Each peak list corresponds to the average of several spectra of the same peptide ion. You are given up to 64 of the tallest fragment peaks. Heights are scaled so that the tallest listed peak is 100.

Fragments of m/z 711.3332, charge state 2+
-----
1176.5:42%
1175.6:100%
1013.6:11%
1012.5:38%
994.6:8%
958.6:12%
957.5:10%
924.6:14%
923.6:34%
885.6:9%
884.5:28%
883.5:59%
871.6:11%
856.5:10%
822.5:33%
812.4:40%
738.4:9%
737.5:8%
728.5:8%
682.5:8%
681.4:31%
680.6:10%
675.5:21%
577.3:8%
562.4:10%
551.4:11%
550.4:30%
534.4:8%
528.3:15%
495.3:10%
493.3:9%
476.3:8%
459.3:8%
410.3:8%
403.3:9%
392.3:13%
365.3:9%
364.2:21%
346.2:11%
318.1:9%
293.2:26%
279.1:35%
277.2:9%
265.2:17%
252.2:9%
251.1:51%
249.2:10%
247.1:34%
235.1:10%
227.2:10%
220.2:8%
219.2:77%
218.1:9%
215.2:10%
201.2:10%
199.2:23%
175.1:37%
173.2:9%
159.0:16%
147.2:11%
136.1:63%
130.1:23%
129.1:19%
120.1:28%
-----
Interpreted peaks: 175.1 -> y1 | 403.3 -> y3 | 550.4 -> y4 | 681.4 -> y5 | 812.4 -> y6 | 883.5 -> y7 | 1012.5 -> y8 | 1175.6 -> y9 | 247.1 -> b2 | 410.3 -> b3 | 392.3 -> b3-18 | 219.2 -> a2 | 136.1 -> imm Y | 551.4 -> y4 iso1 | 682.5 -> y5 iso1 | 884.5 -> y7 iso1 | 1013.6 -> y8 iso1 | 1176.5 -> y9 iso1
ID: FVYEAMMFLDR
Conf.: high
Bond coverage: 8 of 10

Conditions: The analysed material came from Zea mays. For these spectra the fragmentation method was HCD. MS2 resolution: low (0.5 m/z tolerance).